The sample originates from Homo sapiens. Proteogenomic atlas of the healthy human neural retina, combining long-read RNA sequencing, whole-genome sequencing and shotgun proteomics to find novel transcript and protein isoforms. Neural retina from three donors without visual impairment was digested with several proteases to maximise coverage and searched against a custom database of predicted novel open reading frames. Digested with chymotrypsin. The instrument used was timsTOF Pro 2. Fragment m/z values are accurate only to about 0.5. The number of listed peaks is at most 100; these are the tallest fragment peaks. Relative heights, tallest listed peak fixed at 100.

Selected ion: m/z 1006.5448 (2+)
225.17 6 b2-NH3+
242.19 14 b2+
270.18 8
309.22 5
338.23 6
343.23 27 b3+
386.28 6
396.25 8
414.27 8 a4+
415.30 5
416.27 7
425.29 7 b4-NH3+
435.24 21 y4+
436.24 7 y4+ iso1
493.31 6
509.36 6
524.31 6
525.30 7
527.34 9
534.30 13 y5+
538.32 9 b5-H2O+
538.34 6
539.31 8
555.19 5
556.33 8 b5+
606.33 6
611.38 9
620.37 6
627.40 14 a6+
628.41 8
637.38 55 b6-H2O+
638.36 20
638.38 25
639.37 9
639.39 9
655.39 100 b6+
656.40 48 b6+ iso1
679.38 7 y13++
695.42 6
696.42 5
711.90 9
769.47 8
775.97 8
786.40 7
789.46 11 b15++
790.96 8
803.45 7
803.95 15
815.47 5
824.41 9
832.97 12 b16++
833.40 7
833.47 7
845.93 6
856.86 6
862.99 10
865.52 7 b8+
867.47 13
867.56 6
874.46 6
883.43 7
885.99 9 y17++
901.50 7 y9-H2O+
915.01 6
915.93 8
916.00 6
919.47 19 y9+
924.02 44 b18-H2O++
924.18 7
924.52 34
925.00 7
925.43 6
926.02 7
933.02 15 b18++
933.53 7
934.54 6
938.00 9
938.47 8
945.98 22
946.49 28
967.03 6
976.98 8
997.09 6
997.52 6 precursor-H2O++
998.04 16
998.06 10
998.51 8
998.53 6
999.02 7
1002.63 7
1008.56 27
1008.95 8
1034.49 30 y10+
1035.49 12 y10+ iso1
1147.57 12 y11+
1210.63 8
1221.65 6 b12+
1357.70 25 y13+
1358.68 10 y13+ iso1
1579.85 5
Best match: LQTVNVPIIDGAKEVSSLE
How sure: 99%
Elemental formula: C88H150N22O31 | Calculated mass: 2011.0837 Da | Precursor neutral mass: 2011.075 Da | Peptide ends: one end was not made by the enzyme